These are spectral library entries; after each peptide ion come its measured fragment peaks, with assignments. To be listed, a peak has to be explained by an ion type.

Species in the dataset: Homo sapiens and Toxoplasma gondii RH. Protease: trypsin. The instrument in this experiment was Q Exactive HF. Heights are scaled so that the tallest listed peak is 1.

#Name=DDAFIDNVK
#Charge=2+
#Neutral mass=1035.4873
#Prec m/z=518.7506
# MZ,Intensity,label
120.081,0.286,immonium F
129.103,0.149,y1-H2O+
147.113,0.123,y1+
203.067,0.185,a2+
231.061,0.423,b2+
302.099,0.175,b3+
343.161,0.198,internal IDN
360.224,0.197,y3+
458.228,0.133,y4-NH3+
475.252,0.632,y4+
490.232,0.148,internal FIDN
588.336,1.000,y5+
735.405,0.912,y6+
806.437,0.362,y7+
//
Certainty: 0.99

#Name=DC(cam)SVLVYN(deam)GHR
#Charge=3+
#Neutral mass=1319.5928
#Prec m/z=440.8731
# MZ,Intensity,label
110.072,0.042,immonium H
136.076,0.104,immonium Y
159.113,0.049,internal SV-CO
175.120,0.109,y1+
187.108,0.036,internal SV
276.066,0.037,b2+
300.192,0.037,internal SVL
312.178,0.032,y2+
345.087,0.115,b3-H2O+
363.097,0.045,b3+
369.200,0.335,y3+
434.169,0.027,a4+
444.156,0.146,b4-H2O+
462.168,0.040,b4+
467.199,0.095,y4-NH3+
484.227,0.546,y4+
575.250,0.044,b5+
647.290,1.000,y5+
746.362,0.311,y6+
859.440,0.252,y7+
//
Certainty: 0.99